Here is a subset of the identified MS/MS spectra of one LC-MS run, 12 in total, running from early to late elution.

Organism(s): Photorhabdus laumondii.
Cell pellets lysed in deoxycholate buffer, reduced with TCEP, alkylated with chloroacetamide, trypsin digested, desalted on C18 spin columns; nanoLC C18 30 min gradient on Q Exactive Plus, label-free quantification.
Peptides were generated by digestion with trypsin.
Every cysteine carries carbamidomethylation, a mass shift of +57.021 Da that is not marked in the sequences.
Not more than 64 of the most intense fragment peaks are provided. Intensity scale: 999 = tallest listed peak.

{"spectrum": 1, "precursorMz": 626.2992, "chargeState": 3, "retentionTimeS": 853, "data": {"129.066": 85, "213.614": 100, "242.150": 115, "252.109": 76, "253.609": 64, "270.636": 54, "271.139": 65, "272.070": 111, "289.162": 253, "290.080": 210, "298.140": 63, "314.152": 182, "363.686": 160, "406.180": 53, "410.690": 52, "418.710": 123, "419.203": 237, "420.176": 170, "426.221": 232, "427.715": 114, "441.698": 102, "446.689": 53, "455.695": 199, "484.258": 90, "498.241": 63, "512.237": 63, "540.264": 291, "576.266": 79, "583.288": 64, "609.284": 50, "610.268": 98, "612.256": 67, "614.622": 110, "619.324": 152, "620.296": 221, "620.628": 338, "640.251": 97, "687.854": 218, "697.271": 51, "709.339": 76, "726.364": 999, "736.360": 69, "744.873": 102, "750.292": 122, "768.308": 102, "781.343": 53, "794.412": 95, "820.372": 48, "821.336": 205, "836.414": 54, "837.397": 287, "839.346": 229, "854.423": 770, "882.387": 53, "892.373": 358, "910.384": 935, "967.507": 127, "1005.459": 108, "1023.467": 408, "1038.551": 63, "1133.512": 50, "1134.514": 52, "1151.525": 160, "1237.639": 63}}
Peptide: ECVNHGAAAIQVSNHGGR
Chance of being right: 0.99
Lower-ranked matches: none in contention
Modifications: only the fixed ones
Protein's organism: Photorhabdus laumondii
Labelled peaks:
m/z 129.066: internal GA
m/z 213.614: y4++
m/z 242.150: internal IQ
m/z 252.109: internal NH
m/z 270.636: y5++
m/z 271.139: internal GAAA
m/z 272.070: b2-H2O
m/z 289.162: y3
m/z 290.080: b2
m/z 314.152: y6++
m/z 363.686: y7++
m/z 418.710: y8-H2O++
m/z 419.203: y8-NH3++
m/z 420.176: b8++
m/z 426.221: y4
m/z 427.715: y8++
m/z 446.689: b9-H2O++
m/z 455.695: b9++
m/z 484.258: y9++
m/z 512.237: b10++
m/z 540.264: y5
m/z 576.266: b11++
m/z 583.288: y17+++
m/z 609.284: y6-H2O
m/z 610.268: y6-NH3
m/z 612.256: a5
m/z 619.324: y13++
m/z 620.296: parent-H2O+++
m/z 620.628: parent-NH3+++
m/z 640.251: b5
m/z 687.854: y14++
m/z 697.271: b6
m/z 709.339: y7-NH3
m/z 726.364: y7
m/z 736.360: y15-NH3++
m/z 744.873: y15++
m/z 750.292: b7-H2O
m/z 768.308: b7
m/z 794.412: y16++
m/z 821.336: b8-H2O
m/z 836.414: y8-H2O
m/z 837.397: y8-NH3
m/z 839.346: b8
m/z 854.423: y8
m/z 882.387: a9
m/z 892.373: b9-H2O
m/z 910.384: b9
m/z 967.507: y9
m/z 1005.459: b10-H2O
m/z 1023.467: b10
m/z 1038.551: y10
m/z 1133.512: b11-H2O
m/z 1134.514: b11-H2O M+1
m/z 1151.525: b11
m/z 1237.639: y13

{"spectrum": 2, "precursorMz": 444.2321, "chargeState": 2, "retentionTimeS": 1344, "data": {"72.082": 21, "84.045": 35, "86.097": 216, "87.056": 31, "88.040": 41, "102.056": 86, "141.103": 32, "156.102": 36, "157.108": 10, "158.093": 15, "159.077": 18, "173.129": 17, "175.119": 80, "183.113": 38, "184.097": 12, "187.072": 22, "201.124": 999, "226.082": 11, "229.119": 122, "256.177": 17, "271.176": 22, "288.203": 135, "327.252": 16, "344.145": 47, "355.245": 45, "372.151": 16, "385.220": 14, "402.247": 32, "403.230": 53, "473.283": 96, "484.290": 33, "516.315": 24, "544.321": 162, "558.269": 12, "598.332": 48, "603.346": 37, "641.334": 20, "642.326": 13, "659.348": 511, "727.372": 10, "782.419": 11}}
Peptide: DIDAANLR
Chance of being right: 0.99
Lower-ranked matches: none in contention
Modifications: none
Protein's organism: Photorhabdus laumondii
Labelled peaks:
m/z 86.097: immonium L/I
m/z 87.056: immonium N
m/z 88.040: a1
m/z 157.108: y1-H2O
m/z 158.093: y1-NH3
m/z 159.077: internal DA-CO
m/z 175.119: y1
m/z 187.072: internal DA
m/z 201.124: a2
m/z 229.119: b2
m/z 271.176: y2-NH3
m/z 288.203: y2
m/z 344.145: b3
m/z 372.151: internal DAAN
m/z 385.220: y3-NH3
m/z 402.247: y3
m/z 473.283: y4
m/z 544.321: y5
m/z 641.334: y6-H2O
m/z 642.326: y6-NH3
m/z 659.348: y6
Further peaks fit a co-eluting peptide: RVVENESLDLR, charge 3, m/z 443.91; its peaks: b2 256.177, b3 355.245, y3 403.230, b4 484.290, y4 516.315, b5 598.332, y5 603.346, b6 727.372

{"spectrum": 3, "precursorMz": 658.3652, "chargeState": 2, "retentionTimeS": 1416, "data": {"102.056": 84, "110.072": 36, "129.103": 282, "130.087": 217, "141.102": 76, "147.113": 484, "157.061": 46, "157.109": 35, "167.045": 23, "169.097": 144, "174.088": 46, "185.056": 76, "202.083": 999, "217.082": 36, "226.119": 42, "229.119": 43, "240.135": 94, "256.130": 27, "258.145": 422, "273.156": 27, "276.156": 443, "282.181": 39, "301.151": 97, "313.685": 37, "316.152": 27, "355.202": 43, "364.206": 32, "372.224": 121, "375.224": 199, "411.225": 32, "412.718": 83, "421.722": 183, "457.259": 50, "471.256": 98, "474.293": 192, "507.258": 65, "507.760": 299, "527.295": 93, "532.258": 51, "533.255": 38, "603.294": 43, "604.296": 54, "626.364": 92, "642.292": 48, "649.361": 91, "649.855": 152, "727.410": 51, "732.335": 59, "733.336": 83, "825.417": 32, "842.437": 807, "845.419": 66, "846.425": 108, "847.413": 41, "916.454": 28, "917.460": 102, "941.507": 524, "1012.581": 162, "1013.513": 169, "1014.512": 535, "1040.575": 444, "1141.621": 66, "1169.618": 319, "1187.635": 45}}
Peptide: RAIGEVTDVVEK
Chance of being right: 0.99
Lower-ranked matches: none in contention
Modifications: none
Protein's organism: Photorhabdus laumondii
Labelled peaks:
m/z 102.056: immonium E
m/z 129.103: y1-H2O
m/z 130.087: y1-NH3
m/z 147.113: y1
m/z 217.082: internal TD
m/z 229.119: internal EV
m/z 258.145: y2-H2O
m/z 276.156: y2
m/z 313.685: b6++
m/z 316.152: internal VTD
m/z 355.202: b7-H2O++
m/z 364.206: b7++
m/z 375.224: y3
m/z 412.718: b8-H2O++
m/z 421.722: b8++
m/z 471.256: b9++
m/z 474.293: y4
m/z 527.295: b5
m/z 626.364: b6
m/z 649.361: parent-H2O++
m/z 649.855: parent-NH3++
m/z 727.410: b7
m/z 825.417: b8-NH3
m/z 842.437: b8
m/z 941.507: b9
m/z 1012.581: a10
m/z 1040.575: b10
m/z 1141.621: y11-H2O
m/z 1169.618: b11
Further peaks fit a co-eluting peptide: SNVPALEACPQK, charge 2, m/z 657.33; its peaks: b2 202.083, b3 301.151, y3 372.224, y4 532.258, y5 603.294, y6 732.335, y7 845.419, y8 916.454, y9 1013.513

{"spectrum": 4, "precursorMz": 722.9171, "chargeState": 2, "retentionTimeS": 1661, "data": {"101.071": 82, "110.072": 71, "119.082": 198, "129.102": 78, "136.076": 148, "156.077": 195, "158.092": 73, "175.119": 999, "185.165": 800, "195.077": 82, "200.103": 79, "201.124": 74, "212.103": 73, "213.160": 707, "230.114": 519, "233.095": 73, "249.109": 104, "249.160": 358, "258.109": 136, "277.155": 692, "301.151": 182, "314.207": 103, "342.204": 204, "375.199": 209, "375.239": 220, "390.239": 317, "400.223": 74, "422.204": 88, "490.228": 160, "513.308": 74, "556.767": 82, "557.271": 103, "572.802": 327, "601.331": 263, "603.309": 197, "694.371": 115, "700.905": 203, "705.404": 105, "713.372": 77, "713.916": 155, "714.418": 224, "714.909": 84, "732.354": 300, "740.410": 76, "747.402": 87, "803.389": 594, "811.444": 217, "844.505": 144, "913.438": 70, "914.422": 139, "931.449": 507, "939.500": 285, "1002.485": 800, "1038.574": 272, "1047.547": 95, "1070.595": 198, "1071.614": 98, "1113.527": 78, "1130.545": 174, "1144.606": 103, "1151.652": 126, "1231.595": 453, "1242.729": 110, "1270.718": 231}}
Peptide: LYIVQARPETVR
Chance of being right: 0.90
Lower-ranked matches: none in contention
Modifications: none
Protein's organism: Photorhabdus laumondii
Labelled peaks:
m/z 101.071: immonium Q
m/z 136.076: immonium Y
m/z 158.092: y1-NH3
m/z 175.119: y1
m/z 249.160: a2
m/z 277.155: b2
m/z 375.239: y3
m/z 390.239: b3
m/z 601.331: y5
m/z 713.916: parent-H2O++
m/z 714.418: parent-H2O++ M+1
m/z 714.909: parent-H2O++ M+2
m/z 740.410: y6-NH3
m/z 811.444: y7-NH3
m/z 844.505: b7
m/z 939.500: y8-NH3
m/z 1038.574: y9-NH3
m/z 1070.595: b9
m/z 1071.614: b9 M+1
m/z 1151.652: y10-NH3
m/z 1242.729: a11
m/z 1270.718: b11
Further peaks fit a co-eluting peptide: IVTQAQAEIDAER, charge 2, m/z 722.38; its peaks: b2 213.160, b3 314.207, y3 375.199, y4 490.228, b5 513.308, y5 603.309, y6 732.354, y7 803.389, y8 931.449, y9 1002.485, y10 1130.545, y11 1231.595

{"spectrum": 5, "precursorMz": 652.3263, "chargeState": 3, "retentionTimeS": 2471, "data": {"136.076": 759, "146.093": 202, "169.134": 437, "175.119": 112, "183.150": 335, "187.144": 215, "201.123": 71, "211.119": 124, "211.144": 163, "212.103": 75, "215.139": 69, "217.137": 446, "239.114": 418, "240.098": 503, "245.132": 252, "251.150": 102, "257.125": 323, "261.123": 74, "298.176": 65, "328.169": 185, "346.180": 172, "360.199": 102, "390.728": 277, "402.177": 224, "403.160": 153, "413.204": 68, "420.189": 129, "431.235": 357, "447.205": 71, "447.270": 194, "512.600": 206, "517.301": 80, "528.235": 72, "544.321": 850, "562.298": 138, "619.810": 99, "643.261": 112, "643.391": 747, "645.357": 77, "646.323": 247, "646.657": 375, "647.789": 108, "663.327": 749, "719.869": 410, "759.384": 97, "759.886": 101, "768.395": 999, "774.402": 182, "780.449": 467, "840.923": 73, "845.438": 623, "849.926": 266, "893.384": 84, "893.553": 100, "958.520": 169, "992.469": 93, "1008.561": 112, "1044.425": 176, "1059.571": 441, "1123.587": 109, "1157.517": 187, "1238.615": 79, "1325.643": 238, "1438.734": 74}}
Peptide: QQYPLSDDDLHVIANAR
Chance of being right: 0.99
Lower-ranked matches: none in contention
Modifications: none
Protein's organism: Photorhabdus laumondii
Labelled peaks:
m/z 136.076: immonium Y
m/z 175.119: y1
m/z 183.150: internal PL-CO
m/z 201.123: internal LS
m/z 211.144: internal PL
m/z 239.114: b2-H2O
m/z 240.098: b2-NH3
m/z 251.150: internal LH
m/z 257.125: b2
m/z 261.123: internal YP
m/z 298.176: internal PLS
m/z 360.199: y3
m/z 390.728: y7++
m/z 402.177: b3-H2O
m/z 403.160: b3-NH3
m/z 413.204: internal PLSD
m/z 420.189: b3
m/z 431.235: y4
m/z 447.270: y8++
m/z 512.600: y14+++
m/z 528.235: internal PLSDD
m/z 544.321: y5
m/z 562.298: y10++
m/z 619.810: y11++
m/z 643.261: internal PLSDDD
m/z 643.391: y6
m/z 646.323: parent-H2O+++
m/z 646.657: parent-NH3+++
m/z 647.789: b11-H2O++
m/z 663.327: y12++
m/z 719.869: y13++
m/z 759.384: y14-H2O++
m/z 759.886: y14-NH3++
m/z 768.395: y14++
m/z 780.449: y7
m/z 840.923: y15-H2O++
m/z 849.926: y15++
m/z 1008.561: y9
m/z 1044.425: b9-H2O
m/z 1123.587: y10
m/z 1157.517: b10-H2O
m/z 1238.615: y11
m/z 1325.643: y12
m/z 1438.734: y13

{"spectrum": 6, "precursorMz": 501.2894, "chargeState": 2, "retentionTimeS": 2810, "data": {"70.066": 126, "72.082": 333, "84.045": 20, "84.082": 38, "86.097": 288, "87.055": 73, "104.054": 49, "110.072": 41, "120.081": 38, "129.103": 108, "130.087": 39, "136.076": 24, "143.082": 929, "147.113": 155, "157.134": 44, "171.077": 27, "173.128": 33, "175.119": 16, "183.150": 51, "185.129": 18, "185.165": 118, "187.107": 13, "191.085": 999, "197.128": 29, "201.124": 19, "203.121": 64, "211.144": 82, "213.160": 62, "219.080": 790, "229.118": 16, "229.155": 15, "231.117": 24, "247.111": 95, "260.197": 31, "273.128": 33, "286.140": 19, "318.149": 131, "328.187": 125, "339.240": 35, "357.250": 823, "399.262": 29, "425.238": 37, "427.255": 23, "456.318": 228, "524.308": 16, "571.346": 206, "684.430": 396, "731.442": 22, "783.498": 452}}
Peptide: SMVLDVPLK
Chance of being right: 0.99
Lower-ranked matches: none in contention
Modifications: none
Protein's organism: Photorhabdus laumondii
Labelled peaks:
m/z 70.066: immonium P
m/z 72.082: immonium V
m/z 84.082: immonium K-NH3
m/z 86.097: immonium L/I
m/z 104.054: immonium M
m/z 129.103: y1-H2O
m/z 130.087: y1-NH3
m/z 147.113: y1
m/z 183.150: internal PL-CO
m/z 185.165: internal VL-CO
m/z 191.085: a2
m/z 197.128: internal VP
m/z 201.124: internal LD-CO
m/z 203.121: internal MV-CO
m/z 211.144: internal PL
m/z 213.160: internal VL
m/z 219.080: b2
m/z 229.118: internal LD
m/z 231.117: internal MV
m/z 260.197: y2
m/z 318.149: b3
m/z 328.187: internal VLD
m/z 339.240: y3-H2O
m/z 357.250: y3
m/z 425.238: internal LDVP
m/z 427.255: internal VLDV
m/z 456.318: y4
m/z 571.346: y5
m/z 684.430: y6
m/z 783.498: y7

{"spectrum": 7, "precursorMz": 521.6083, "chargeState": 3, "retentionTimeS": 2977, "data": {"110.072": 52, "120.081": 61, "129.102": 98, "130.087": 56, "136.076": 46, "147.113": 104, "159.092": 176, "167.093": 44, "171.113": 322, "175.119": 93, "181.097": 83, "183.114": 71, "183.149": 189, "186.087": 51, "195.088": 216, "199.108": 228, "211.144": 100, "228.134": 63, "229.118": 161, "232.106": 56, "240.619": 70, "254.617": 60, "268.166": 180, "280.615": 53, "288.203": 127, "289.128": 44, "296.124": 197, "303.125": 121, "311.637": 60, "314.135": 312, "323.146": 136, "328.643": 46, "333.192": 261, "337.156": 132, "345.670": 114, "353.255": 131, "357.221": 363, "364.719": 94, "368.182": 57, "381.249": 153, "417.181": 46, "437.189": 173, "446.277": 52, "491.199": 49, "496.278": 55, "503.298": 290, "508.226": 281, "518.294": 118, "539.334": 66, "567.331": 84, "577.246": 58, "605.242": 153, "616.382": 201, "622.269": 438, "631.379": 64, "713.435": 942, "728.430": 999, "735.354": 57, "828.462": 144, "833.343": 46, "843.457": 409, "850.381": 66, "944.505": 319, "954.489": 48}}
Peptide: GHQNANLDPLGLWK
Chance of being right: 0.99
Lower-ranked matches: none in contention
Modifications: none
Protein's organism: Photorhabdus laumondii
Labelled peaks:
m/z 110.072: immonium H
m/z 129.102: y1-H2O
m/z 130.087: y1-NH3
m/z 147.113: y1
m/z 159.092: immonium W
m/z 167.093: a2
m/z 171.113: internal LG
m/z 183.149: internal PL-CO
m/z 186.087: internal NA
m/z 195.088: b2
m/z 211.144: internal PL
m/z 228.134: internal NL
m/z 229.118: internal LD
m/z 254.617: b5++
m/z 268.166: internal PLG
m/z 303.125: b6-NH3++
m/z 311.637: b6++
m/z 323.146: b3
m/z 333.192: y2
m/z 357.221: y6++
m/z 368.182: b7++
m/z 381.249: internal PLGL
m/z 417.181: b8-NH3++
m/z 437.189: b4
m/z 446.277: y3
m/z 491.199: b5-NH3
m/z 503.298: y4
m/z 508.226: b5
m/z 567.331: internal PLGLW
m/z 605.242: b6-NH3
m/z 616.382: y5
m/z 622.269: b6
m/z 713.435: y6
m/z 735.354: b7
m/z 828.462: y7
m/z 850.381: b8

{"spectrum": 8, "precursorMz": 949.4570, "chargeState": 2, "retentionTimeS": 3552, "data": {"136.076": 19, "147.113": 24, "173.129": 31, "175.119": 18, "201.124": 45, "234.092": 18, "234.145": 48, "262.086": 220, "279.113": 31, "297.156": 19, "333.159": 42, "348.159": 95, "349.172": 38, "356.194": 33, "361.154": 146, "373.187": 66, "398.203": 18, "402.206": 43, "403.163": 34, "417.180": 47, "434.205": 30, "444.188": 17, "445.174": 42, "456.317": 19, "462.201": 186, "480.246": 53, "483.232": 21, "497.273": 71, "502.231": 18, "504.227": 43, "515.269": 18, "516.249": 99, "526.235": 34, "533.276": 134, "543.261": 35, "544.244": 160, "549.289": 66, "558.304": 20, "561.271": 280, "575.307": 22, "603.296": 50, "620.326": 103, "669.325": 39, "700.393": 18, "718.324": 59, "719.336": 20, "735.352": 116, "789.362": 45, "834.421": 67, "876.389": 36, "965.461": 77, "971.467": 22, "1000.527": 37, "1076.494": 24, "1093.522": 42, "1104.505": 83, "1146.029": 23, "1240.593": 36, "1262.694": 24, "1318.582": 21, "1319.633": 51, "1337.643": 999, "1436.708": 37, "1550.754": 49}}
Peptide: SLM[Oxidation]NVPFQMVDASLDSK
Chance of being right: 0.99
Lower-ranked matches: none in contention
Modifications: oxidation on M3
Protein's organism: Photorhabdus laumondii
Labelled peaks:
m/z 147.113: y1
m/z 173.129: a2
m/z 201.124: b2
m/z 234.092: internal M[Oxidation]N-CO
m/z 234.145: y2
m/z 262.086: internal M[Oxidation]N
m/z 348.159: b3
m/z 349.172: y3
m/z 361.154: internal M[Oxidation]NV
m/z 373.187: internal PFQ
m/z 398.203: b4-CH4SO
m/z 417.180: internal MVDA
m/z 434.205: a4
m/z 444.188: b4-H2O
m/z 445.174: b4-NH3
m/z 462.201: b4
m/z 483.232: y9++
m/z 497.273: b5-CH4SO
m/z 504.227: internal PFQM
m/z 533.276: a5
m/z 543.261: b5-H2O
m/z 544.244: b5-NH3
m/z 549.289: y5
m/z 561.271: b5
m/z 603.296: y6-NH3
m/z 620.326: y6
m/z 669.325: y12++
m/z 718.324: y7-NH3
m/z 719.336: y7-NH3 M+1
m/z 735.352: y7
m/z 834.421: y8
m/z 965.461: y9
m/z 1076.494: y10-NH3
m/z 1093.522: y10
m/z 1240.593: y11
m/z 1319.633: y12-H2O
m/z 1337.643: y12
m/z 1550.754: y14

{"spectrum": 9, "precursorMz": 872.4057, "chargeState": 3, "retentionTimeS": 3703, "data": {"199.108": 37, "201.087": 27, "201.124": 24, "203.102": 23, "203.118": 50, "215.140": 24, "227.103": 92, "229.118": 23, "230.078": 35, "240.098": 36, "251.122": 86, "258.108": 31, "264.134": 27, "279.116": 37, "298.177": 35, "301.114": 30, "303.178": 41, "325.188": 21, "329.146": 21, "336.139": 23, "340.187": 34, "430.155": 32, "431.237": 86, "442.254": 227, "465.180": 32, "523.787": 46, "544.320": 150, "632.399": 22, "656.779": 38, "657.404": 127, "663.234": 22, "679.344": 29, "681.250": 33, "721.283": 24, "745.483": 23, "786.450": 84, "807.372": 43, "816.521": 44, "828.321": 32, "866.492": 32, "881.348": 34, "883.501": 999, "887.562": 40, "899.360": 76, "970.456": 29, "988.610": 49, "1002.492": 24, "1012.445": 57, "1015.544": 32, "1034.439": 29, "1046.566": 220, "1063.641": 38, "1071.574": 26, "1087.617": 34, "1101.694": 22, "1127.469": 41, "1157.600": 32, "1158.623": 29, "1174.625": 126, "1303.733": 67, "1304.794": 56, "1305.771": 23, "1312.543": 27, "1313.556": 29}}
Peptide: FMGESEFAIDNAEQYPEILQQR
Chance of being right: 0.99
Lower-ranked matches: none in contention
Modifications: none
Protein's organism: Photorhabdus laumondii
Labelled peaks:
m/z 199.108: internal PE-CO
m/z 201.087: internal AE
m/z 201.124: internal ID-CO
m/z 227.103: internal PE
m/z 229.118: internal ID
m/z 230.078: internal DN
m/z 240.098: internal EQ-H2O
m/z 251.122: a2
m/z 258.108: internal EQ
m/z 279.116: b2
m/z 301.114: internal DNA
m/z 303.178: y2
m/z 329.146: internal AEQ
m/z 336.139: b3
m/z 340.187: internal PEI
m/z 430.155: internal DNAE
m/z 431.237: y3
m/z 442.254: y7++
m/z 465.180: b4
m/z 523.787: y8++
m/z 544.320: y4
m/z 657.404: y5
m/z 679.344: y11-NH3++
m/z 681.250: b6
m/z 786.450: y6
m/z 828.321: b7
m/z 881.348: b8-H2O
m/z 883.501: y7
m/z 899.360: b8
m/z 1012.445: b9
m/z 1046.566: y8
m/z 1127.469: b10
m/z 1157.600: y9-NH3
m/z 1174.625: y9
m/z 1312.543: b12
m/z 1313.556: b12 M+1

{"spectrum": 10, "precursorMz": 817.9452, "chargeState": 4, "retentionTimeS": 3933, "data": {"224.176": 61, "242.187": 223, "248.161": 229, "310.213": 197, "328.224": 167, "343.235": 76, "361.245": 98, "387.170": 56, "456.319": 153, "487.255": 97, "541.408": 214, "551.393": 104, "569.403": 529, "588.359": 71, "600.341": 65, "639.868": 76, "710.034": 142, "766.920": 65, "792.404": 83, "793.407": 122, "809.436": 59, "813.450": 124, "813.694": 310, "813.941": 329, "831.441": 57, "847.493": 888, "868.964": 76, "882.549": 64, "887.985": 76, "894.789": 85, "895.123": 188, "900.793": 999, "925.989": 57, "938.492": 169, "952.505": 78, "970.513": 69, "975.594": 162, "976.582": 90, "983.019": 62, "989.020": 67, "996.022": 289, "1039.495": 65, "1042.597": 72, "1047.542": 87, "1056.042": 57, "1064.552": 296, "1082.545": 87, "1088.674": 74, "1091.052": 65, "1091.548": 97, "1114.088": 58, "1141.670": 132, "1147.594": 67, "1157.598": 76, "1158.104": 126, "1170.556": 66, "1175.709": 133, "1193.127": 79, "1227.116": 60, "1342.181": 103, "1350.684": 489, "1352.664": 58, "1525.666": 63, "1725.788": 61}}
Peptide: KLTLIPSMASVHSELENNESLKPLFEITK
Chance of being right: 0.99
Lower-ranked matches: none in contention
Modifications: none
Protein's organism: Photorhabdus laumondii
Labelled peaks:
m/z 224.176: b2-H2O
m/z 242.187: b2
m/z 248.161: y2
m/z 310.213: internal LTL-H2O
m/z 328.224: internal LTL
m/z 343.235: b3
m/z 361.245: y3
m/z 387.170: internal PSMA
m/z 456.319: b4
m/z 487.255: internal PLFE
m/z 541.408: a5
m/z 551.393: b5-H2O
m/z 569.403: b5
m/z 588.359: y10++
m/z 600.341: internal PLFEI
m/z 639.868: b12++
m/z 710.034: y18+++
m/z 766.920: y13++
m/z 813.694: parent-NH3++++
m/z 813.941: parent-NH3++++ M+1
m/z 831.441: y14++
m/z 847.493: y7
m/z 868.964: b16++
m/z 887.985: y15++
m/z 900.793: y24+++
m/z 925.989: b17++
m/z 938.492: y25+++
m/z 952.505: y16++
m/z 975.594: y8
m/z 976.582: y8 M+1
m/z 983.019: b18++
m/z 996.022: y17++
m/z 1042.597: b10
m/z 1047.542: b19++
m/z 1056.042: y18-NH3++
m/z 1064.552: y18++
m/z 1082.545: b20-NH3++
m/z 1088.674: y9
m/z 1091.052: b20++
m/z 1091.548: b20++ M+1
m/z 1114.088: y19++
m/z 1141.670: b11
m/z 1147.594: b21++
m/z 1157.598: y20++
m/z 1158.104: y20++ M+1
m/z 1175.709: y10
m/z 1193.127: y21++
m/z 1342.181: y24-NH3++
m/z 1350.684: y24++

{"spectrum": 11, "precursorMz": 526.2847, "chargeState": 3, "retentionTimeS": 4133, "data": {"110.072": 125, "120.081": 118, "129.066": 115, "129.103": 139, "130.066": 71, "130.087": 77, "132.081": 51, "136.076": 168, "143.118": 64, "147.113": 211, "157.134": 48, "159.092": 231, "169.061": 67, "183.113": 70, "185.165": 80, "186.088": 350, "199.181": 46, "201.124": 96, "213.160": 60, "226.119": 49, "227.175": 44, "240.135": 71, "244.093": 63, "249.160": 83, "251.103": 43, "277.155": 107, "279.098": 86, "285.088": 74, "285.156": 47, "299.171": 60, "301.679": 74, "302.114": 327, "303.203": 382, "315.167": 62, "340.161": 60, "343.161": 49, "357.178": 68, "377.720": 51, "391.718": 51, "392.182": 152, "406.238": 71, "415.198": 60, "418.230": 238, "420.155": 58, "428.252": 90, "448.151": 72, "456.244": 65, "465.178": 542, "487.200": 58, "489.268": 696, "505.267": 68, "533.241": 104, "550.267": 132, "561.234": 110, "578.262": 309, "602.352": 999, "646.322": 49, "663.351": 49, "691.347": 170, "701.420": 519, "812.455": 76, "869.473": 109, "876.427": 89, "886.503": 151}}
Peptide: WDYLIGQVLADGVK
Chance of being right: 0.99
Lower-ranked matches: none in contention
Modifications: none
Protein's organism: Photorhabdus laumondii
Labelled peaks:
m/z 129.103: y1-H2O
m/z 130.087: y1-NH3
m/z 136.076: immonium Y
m/z 147.113: y1
m/z 159.092: immonium W
m/z 185.165: internal VL-CO
m/z 186.088: internal GQ
m/z 199.181: internal LI-CO
m/z 213.160: internal VL
m/z 227.175: internal LI
m/z 244.093: internal ADG
m/z 249.160: internal YL-CO
m/z 251.103: internal DY-CO
m/z 277.155: internal YL
m/z 279.098: internal DY
m/z 285.156: internal GQV
m/z 299.171: internal IGQ
m/z 301.679: y6++
m/z 302.114: b2
m/z 303.203: y3
m/z 343.161: internal ADGV
m/z 357.178: internal LADG
m/z 392.182: internal DYL
m/z 406.238: y8-H2O++
m/z 418.230: y4
m/z 465.178: b3
m/z 489.268: y5
m/z 505.267: internal DYLI
m/z 550.267: a4
m/z 578.262: b4
m/z 602.352: y6
m/z 663.351: a5
m/z 691.347: b5
m/z 701.420: y7
m/z 812.455: y8-NH3
m/z 869.473: y9-NH3
m/z 876.427: b7
m/z 886.503: y9

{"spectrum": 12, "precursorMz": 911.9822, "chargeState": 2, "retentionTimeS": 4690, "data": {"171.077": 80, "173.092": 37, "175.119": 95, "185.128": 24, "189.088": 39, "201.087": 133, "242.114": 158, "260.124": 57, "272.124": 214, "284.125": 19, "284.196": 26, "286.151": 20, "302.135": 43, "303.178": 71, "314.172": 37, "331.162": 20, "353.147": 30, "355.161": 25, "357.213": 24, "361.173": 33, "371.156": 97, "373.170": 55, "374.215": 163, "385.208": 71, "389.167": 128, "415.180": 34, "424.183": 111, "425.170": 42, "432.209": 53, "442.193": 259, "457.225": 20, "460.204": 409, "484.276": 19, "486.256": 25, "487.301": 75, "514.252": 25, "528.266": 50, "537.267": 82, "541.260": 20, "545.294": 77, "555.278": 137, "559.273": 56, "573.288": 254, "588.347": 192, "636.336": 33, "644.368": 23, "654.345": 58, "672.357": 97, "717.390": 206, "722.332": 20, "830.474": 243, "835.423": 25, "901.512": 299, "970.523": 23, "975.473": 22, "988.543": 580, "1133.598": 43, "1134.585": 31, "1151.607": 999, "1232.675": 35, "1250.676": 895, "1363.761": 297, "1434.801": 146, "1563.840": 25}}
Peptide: STAEAIVYSALETLAQR
Chance of being right: 0.99
Lower-ranked matches: none in contention
Modifications: none
Protein's organism: Photorhabdus laumondii
Labelled peaks:
m/z 171.077: b2-H2O
m/z 173.092: internal TA
m/z 175.119: y1
m/z 185.128: internal AI
m/z 189.088: b2
m/z 201.087: internal AE
m/z 242.114: b3-H2O
m/z 260.124: b3
m/z 272.124: internal AEA
m/z 284.125: internal TAE-H2O
m/z 284.196: internal AIV
m/z 286.151: y2-NH3
m/z 302.135: internal TAE
m/z 303.178: y2
m/z 314.172: internal EAI
m/z 361.173: a4
m/z 371.156: b4-H2O
m/z 373.170: internal TAEA
m/z 374.215: y3
m/z 385.208: internal AEAI
m/z 389.167: b4
m/z 432.209: a5
m/z 442.193: b5-H2O
m/z 460.204: b5
m/z 487.301: y4
m/z 545.294: a6
m/z 555.278: b6-H2O
m/z 573.288: b6
m/z 588.347: y5
m/z 644.368: a7
m/z 654.345: b7-H2O
m/z 672.357: b7
m/z 717.390: y6
m/z 830.474: y7
m/z 835.423: b8
m/z 901.512: y8
m/z 970.523: y9-H2O
m/z 975.473: b10-H2O
m/z 988.543: y9
m/z 1133.598: y10-H2O
m/z 1134.585: y10-NH3
m/z 1151.607: y10
m/z 1232.675: y11-H2O
m/z 1250.676: y11
m/z 1363.761: y12
m/z 1434.801: y13
m/z 1563.840: y14